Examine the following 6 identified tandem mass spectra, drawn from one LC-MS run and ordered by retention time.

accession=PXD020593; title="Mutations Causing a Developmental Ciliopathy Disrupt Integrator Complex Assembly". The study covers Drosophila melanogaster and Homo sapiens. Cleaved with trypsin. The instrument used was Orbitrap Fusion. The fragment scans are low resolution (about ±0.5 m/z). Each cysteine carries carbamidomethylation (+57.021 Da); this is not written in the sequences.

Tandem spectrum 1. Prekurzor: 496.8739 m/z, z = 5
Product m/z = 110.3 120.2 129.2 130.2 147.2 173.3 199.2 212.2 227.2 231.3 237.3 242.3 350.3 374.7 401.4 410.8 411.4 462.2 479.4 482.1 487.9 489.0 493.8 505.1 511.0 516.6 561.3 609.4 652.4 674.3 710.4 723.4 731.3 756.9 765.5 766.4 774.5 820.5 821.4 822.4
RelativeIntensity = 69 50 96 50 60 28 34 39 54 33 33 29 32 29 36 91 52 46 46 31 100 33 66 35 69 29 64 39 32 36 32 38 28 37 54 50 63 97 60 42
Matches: {"KDFHAQKHPELESIPNLHVIK": "90%"}
Fragment matches:
110.3,H immonium
120.2,F immonium
147.2,y(1)
242.3,y(2)-H2O
516.6,b(13)+++
609.4,y(5)
723.4,y(6)
731.3,b(12)++
774.5,b(13)++
820.5,y(7)
821.4,y(7) iso1

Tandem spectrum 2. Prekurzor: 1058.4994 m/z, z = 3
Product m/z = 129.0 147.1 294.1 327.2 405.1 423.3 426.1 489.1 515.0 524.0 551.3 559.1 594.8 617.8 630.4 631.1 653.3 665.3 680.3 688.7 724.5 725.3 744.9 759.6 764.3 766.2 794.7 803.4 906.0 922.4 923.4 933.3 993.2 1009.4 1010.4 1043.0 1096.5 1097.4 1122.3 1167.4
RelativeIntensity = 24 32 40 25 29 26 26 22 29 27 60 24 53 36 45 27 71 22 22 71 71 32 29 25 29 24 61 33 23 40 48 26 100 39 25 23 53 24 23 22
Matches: {"STPSAASGSSTSAAAAAAASVASGSASSSANVQEFK": "90%"}
Fragment matches:
129.0,y(1)-H2O
147.1,y(1)
294.1,y(2)
405.1,y(3)-H2O
423.3,y(3)
426.1,b(5)-H2O
551.3,y(4)
653.3,b(16)++
724.5,b(18)++
764.3,y(6)
803.4,b(20)++
922.4,y(8)
1009.4,y(9)
1010.4,y(9) iso1
1096.5,y(10)
1097.4,y(10) iso1
1167.4,y(11)

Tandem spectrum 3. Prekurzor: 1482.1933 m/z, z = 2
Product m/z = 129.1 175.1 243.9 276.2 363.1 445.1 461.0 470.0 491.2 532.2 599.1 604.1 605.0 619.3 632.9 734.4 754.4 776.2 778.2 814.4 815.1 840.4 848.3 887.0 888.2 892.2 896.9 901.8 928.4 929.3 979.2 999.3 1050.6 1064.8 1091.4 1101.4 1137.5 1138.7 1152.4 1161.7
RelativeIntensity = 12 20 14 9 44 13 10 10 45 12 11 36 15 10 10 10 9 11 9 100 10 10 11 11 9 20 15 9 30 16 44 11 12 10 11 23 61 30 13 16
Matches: {"SSNQDTSDQSLEGSGEGLATANPLLQSTR": "90%"}
Fragment matches:
175.1,y(1) or b(2)
276.2,y(2)
363.1,y(3)
491.2,y(4)
532.2,b(5)
604.1,y(5)
605.0,y(5) iso1
814.4,y(7)
928.4,y(8)
929.3,y(8) iso1
999.3,y(9)
1050.6,b(10)

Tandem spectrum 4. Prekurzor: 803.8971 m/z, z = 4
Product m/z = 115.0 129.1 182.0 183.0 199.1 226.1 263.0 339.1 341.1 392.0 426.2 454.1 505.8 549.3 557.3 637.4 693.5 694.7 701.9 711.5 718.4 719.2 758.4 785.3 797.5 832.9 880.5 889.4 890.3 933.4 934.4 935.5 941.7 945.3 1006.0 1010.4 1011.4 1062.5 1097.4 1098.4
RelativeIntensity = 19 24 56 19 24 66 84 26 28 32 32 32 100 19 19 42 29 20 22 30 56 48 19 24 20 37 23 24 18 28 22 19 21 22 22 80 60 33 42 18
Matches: {"DM(+15.99)EPLGWIHTQPNELPQLSPQDITTHAK": "90%"}
Fragment matches:
129.1,y(1)-H2O
263.0,b(2)
392.0,b(3)
505.8,y(9)++
549.3,y(10)++
557.3,y(5)
711.5,b(12)++
718.4,y(13)++
785.3,y(7)
832.9,b(14)++
880.5,b(15)-H2O++
889.4,b(15)++
945.3,y(17)++
1010.4,y(9)
1011.4,y(9) iso1
1097.4,y(10)
1098.4,y(10) iso1

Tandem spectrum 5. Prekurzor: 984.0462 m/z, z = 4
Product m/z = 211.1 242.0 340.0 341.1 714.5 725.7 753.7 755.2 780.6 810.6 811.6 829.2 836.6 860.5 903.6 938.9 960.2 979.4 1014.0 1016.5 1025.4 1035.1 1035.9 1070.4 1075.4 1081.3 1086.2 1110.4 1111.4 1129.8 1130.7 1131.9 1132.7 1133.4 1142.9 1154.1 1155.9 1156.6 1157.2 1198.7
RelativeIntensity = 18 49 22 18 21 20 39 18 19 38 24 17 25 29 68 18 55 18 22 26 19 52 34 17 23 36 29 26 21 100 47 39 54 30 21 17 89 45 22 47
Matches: {"AGIVQACMPQHANSPLPLELSVIGLGLNGERPLLLVR": "90%"}
Fragment matches:
242.0,b(3)
725.7,y(13)++
753.7,y(21)+++
810.6,y(15)++
903.6,y(17)++
960.2,y(18)++ or y(27)+++
1035.1,y(29)+++
1075.4,b(31)+++
1081.3,y(20)++
1129.8,y(21)++
1131.9,y(31)+++
1155.9,y(32)+++
1198.7,y(33)+++

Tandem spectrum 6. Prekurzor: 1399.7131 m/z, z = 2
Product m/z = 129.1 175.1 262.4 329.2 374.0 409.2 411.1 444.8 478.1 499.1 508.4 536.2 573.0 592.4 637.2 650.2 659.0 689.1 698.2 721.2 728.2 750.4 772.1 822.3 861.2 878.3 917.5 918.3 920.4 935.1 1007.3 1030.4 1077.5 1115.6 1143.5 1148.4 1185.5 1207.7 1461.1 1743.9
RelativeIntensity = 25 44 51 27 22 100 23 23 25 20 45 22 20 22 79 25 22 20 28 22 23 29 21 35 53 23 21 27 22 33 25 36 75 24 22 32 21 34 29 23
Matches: {"LISDAGFQSEITSISTAAQQIEVFSR": "90%"}
Fragment matches:
175.1,y(1)
262.4,y(2)
409.2,y(3)
411.1,b(4)-H2O
508.4,y(4)
637.2,y(5)
750.4,y(6)
878.3,y(7)
1030.4,b(10)-H2O
1077.5,y(9)
1143.5,b(11)-H2O
1148.4,y(10)
1185.5,y(22)++